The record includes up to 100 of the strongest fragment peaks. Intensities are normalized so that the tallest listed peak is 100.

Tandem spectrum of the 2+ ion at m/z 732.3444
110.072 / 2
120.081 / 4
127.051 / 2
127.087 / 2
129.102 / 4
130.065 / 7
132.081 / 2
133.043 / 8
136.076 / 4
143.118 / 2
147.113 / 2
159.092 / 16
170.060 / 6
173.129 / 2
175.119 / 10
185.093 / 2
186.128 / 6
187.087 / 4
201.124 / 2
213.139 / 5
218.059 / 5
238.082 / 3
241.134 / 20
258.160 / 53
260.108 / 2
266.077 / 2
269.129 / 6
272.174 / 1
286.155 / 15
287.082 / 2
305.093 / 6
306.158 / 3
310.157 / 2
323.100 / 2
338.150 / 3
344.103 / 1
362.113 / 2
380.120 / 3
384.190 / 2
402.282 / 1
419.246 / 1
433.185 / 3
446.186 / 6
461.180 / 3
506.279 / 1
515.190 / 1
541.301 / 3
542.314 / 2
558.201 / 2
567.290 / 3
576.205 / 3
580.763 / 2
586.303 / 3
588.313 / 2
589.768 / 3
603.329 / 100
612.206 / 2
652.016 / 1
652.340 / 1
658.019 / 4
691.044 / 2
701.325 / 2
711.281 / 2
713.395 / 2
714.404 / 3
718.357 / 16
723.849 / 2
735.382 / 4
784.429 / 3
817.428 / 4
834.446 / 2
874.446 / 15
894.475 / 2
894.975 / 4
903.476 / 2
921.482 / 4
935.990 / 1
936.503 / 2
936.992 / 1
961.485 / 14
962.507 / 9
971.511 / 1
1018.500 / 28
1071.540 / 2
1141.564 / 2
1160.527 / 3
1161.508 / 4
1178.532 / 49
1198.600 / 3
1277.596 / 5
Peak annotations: 133.043 (immonium C(cam)) | 159.092 (immonium W) | 173.129 (SL-CO internal) | 175.119 (y1) | 185.093 (PS internal) | 201.124 (SL internal) | 218.059 (C[Carbamidomethyl]G internal) | 258.160 (a2) | 260.108 (VC[Carbamidomethyl] internal) | 286.155 (b2) | 287.082 (C[Carbamidomethyl]GS-H2O internal) | 305.093 (C[Carbamidomethyl]GS internal) | 306.158 (y2) | 362.113 (C[Carbamidomethyl]GSG internal) | 419.246 (y3) | 446.186 (b3) | 506.279 (y4) | 580.763 (y11-H2O^2) | 586.303 (y5-NH3) | 589.768 (y11^2) | 603.329 (y5) | 701.325 (y6-NH3) | 718.357 (y6) | 817.428 (y7) | 874.446 (y8) | 961.485 (y9) | 1018.500 (y10) | 1160.527 (y11-H2O) | 1161.508 (y11-NH3) | 1178.532 (y11) | 1277.596 (y12)
Candidate: WVC[Carbamidomethyl]GSGVDPSLMR
Probability: 99%
PTMs: carbamidomethylation on C3
Precursor error: +3.1 ppm
Protein match: Amidohydrolase (VL15_13325, A0A0J5WU24)
Location: 166-178
Precursor neutral mass: 1462.674 Da
Order not fixed by the main ion series: none

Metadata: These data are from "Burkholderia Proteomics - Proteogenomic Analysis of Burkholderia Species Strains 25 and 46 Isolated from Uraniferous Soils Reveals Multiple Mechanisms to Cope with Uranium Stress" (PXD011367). Sample species: Burkholderia sp. H5.7(2011). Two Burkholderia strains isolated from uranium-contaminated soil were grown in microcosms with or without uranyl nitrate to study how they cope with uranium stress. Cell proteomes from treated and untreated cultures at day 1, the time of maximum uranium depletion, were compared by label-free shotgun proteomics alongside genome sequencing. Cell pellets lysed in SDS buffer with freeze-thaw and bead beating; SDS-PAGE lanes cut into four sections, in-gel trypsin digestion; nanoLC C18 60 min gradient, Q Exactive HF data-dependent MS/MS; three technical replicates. The peptides come from proteins digested with trypsin.